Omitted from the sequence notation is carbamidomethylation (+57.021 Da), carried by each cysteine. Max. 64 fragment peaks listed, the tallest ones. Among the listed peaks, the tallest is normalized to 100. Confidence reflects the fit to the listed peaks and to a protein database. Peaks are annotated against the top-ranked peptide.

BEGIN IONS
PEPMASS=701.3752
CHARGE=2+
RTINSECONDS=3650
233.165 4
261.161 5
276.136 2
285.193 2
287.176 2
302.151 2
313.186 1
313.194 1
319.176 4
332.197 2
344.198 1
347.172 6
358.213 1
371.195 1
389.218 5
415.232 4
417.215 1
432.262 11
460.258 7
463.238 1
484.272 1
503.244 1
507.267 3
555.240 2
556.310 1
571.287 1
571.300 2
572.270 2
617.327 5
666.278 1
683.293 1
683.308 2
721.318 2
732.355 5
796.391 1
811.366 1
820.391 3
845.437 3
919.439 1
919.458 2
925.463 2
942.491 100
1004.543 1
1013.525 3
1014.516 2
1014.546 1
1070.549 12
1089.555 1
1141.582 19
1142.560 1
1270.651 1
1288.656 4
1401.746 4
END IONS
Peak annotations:
617.327,y5
732.355,y6
845.437,y7
942.491,y8
1013.525,y9
507.267,y9 2+
1070.549,y10
1141.582,y11
571.300,y11 2+
1288.656,y12
261.161,b2
332.197,b3
389.218,b4
460.258,b5
1142.560,b11
925.463,y8-NH3
463.238,y8-NH3 2+
1270.651,y12-H2O
233.165,a2
432.262,a5
1401.746,p
276.136,int. FAG
347.172,int. FAGA
555.240,int. PLDND
Likeliest peptide: LFAGAPLDNDQIK
Confidence: 99%
Alternative assignments: nothing close
Mods: none | Molecular formula: C63H100N16O20 | Error: +4.2 ppm | Matched intensity: 81% | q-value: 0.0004 | Observed mass: 1400.736 Da | Residues whose order the peaks leave open: N9-Q11, I12-K13

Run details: Digestion was done with trypsin. Which instrument? timsTOF HT.